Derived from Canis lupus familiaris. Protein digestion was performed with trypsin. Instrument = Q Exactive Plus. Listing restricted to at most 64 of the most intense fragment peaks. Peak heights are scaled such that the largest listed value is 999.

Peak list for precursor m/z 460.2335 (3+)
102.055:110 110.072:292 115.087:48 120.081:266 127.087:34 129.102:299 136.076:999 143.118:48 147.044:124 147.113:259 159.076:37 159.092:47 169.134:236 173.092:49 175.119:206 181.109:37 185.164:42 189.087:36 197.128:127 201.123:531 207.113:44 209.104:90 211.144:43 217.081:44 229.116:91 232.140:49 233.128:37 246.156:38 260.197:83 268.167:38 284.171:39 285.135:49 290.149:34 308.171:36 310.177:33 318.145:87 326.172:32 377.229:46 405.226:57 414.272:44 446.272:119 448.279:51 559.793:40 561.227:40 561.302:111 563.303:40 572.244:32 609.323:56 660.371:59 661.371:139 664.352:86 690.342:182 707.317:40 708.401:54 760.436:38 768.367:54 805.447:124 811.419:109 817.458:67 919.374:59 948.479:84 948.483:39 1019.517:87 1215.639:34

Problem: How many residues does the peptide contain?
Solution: It has 12 residues.

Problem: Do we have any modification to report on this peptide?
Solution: No.

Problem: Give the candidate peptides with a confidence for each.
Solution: YPVAHFTDSTLK
Assignment confidence: 90%

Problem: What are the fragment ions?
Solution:
m/z 110.072: H immonium
m/z 120.081: F immonium
m/z 129.102: y1-18
m/z 136.076: Y immonium
m/z 147.113: y1
m/z 233.128: a2
m/z 260.197: y2
m/z 268.167: internal PVA
m/z 308.171: internal VAH
m/z 405.226: internal PVAH
m/z 448.279: y4
m/z 559.793: y10^2+
m/z 563.303: y5
m/z 664.352: y6
m/z 811.419: y7
m/z 948.479: y8
m/z 1019.517: y9
m/z 1215.639: y11